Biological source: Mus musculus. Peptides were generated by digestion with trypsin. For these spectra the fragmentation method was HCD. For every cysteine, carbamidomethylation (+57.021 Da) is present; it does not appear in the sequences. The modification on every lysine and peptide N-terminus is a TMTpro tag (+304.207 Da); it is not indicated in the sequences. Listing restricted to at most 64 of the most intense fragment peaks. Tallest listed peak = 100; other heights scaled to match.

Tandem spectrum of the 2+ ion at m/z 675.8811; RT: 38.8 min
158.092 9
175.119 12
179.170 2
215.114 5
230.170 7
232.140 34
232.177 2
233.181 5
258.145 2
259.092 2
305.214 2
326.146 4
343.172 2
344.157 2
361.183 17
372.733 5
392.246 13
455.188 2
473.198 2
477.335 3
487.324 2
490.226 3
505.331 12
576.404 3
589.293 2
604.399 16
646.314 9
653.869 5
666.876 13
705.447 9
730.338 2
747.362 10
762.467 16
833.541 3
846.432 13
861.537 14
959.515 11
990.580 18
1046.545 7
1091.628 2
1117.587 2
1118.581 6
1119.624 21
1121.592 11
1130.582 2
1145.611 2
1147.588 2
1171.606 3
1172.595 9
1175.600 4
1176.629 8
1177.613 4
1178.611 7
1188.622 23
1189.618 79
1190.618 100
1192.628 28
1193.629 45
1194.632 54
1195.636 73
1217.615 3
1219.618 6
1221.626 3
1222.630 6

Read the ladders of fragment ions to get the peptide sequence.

The precursor sits at m/z 675.8811 with charge 2+, so the neutral mass is 1349.748 Da.

Reading the y ions from the C-terminus, with water plus a proton (19.018) as the start:
y1 175.119: +156.101 = R
y2 232.140: +57.021 = G
y3 361.183: +129.043 = E
y4 490.226: +129.043 = E
y5 589.293: +99.067 = V
y6 646.314: +57.021 = G
y7 747.362: +101.048 = T
y8 846.432: +99.070 = V
y9 959.515: +113.083 = L/I
MH+ - last y ion: 391.24 = S with the terminal +304.21

b series from the N-terminal end, starting value H+ (1.007):
b1 392.246: +391.239 = S with the terminal +304.21
b2 505.331: +113.085 = L/I
b3 604.399: +99.068 = V
b4 705.447: +101.048 = T
b5 762.467: +57.020 = G
b6 861.537: +99.070 = V
b7 990.580: +129.043 = E
b8 1119.624: +129.044 = E
The whole peptide (MH+ - H2O) lies 213.12 above the last b ion, matching possibly G + R, or N + V (order not shown)

SIVTGVEEGR matches; calculated mass 1349.748 Da. The steps do not tell L from I, so the letters chosen there are not shown by the ladders.

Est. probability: 99%
Assignments: [(158.09, "y1-NH3"), (175.12, "y1"), (215.11, "y2-NH3"), (232.14, "y2"), (258.15, "int(VTG)"), (305.21, "tag ion"), (343.17, "y3-H2O"), (344.16, "y3-NH3"), (361.18, "y3"), (392.25, "b1"), (473.20, "y4-NH3"), (477.34, "a2"), (487.32, "b2-H2O"), (490.23, "y4"), (505.33, "b2"), (576.40, "a3"), (589.29, "y5"), (604.40, "b3"), (646.31, "y6"), (666.88, "p-H2O++"), (705.45, "b4"), (730.34, "y7-NH3"), (747.36, "y7"), (762.47, "b5"), (833.54, "a6"), (846.43, "y8"), (861.54, "b6"), (959.52, "y9"), (990.58, "b7"), (1091.63, "a8"), (1119.62, "b8")]